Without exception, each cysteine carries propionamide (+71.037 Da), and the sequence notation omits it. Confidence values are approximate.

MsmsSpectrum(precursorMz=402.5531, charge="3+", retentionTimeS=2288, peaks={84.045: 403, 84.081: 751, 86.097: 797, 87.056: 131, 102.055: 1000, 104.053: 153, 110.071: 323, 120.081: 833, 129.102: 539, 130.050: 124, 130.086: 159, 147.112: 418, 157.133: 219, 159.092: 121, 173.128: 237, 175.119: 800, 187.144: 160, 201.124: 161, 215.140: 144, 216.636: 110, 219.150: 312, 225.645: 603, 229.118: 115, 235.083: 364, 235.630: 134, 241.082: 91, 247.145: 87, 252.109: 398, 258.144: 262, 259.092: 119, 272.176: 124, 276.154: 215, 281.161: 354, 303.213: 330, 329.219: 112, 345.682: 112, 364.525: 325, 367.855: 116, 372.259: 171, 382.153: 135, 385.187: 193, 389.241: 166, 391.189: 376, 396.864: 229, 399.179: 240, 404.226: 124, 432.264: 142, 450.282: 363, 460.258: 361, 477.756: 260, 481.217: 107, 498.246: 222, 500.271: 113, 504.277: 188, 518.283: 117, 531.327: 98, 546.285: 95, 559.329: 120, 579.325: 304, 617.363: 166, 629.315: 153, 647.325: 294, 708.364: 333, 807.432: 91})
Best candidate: KISMVEELEK
Estimated confidence: firm, 99%
Formula: C52H92N12O18S; Precursor mass error: +0.1 ppm; Intensity explained: 37%; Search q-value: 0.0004; Observed mass: 1204.637 Da; Residues whose order the peaks leave open: K1-S3
Marked peaks: immonium E-H2O = 84.045, immonium K-NH3 = 84.081, immonium L/I = 86.097, immonium E = 102.055, immonium M = 104.053, y1-H2O = 129.102, y1-NH3 = 130.086, y1 = 147.112, y2-H2O = 258.144, y2 = 276.154, b3 = 329.219, y3 = 389.241, a4 = 432.264, b4 = 460.258, y4-H2O = 500.271, y4 = 518.283, b5 = 559.329, y5-H2O = 629.315, y5 = 647.325

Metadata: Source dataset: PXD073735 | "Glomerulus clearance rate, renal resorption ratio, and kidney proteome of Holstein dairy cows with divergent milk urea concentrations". Sample: Bos taurus. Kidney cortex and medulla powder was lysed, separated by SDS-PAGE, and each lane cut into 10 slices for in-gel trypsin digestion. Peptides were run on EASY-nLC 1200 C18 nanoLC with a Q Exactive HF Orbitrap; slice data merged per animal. Recorded for this sample: strain: German Holstein; material: kidney cortex and medulla; medium: total mixed ration, 15% crude protein. The digesting enzyme was trypsin. Acquisition instrument: Q Exactive HF.